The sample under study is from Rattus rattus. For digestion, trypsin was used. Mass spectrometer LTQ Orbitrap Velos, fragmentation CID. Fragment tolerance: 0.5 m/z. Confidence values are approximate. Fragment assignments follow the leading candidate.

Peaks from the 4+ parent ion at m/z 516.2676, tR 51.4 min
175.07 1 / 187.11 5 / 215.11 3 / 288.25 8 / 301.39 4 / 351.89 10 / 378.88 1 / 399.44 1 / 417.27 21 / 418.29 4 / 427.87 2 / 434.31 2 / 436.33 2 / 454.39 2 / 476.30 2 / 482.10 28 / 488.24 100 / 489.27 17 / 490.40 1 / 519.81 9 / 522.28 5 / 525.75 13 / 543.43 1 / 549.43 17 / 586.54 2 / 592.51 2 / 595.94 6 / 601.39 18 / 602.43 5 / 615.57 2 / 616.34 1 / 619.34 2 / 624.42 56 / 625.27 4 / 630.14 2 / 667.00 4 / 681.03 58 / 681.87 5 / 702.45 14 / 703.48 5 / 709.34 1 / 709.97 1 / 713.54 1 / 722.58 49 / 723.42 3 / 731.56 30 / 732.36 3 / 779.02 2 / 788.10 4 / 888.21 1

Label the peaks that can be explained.
ion	m/z
y2 +LR	288.25
y3 +E	417.27
y4 +A	488.24
y5 +L	601.39
y5^2+	301.39
y6 +T	702.45
y6^2+	351.89
y13^2+	722.58
y13^3+	482.10
b1 +(+304.21)-E	434.31
b3 +AN	619.34
b7^2+	522.28
b8^2+ +F	595.94
b9^2+ +G	624.42
b10^2+ +I	681.03
b11^2+ +T	731.56
b12^2+ +L	788.10
b12-H2O^2+	779.02
y3 iso1	418.29
y4 iso1	489.27
y6 iso1	703.48

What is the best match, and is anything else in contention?
(+304.21)-EANHDGDFGITLAELR
How sure: 0.99

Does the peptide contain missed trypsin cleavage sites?
None were missed.

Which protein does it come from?
Plasma membrane calcium-transporting ATPase 1 (Atp2b1, P11505, Rattus norvegicus), residues 20 to 35.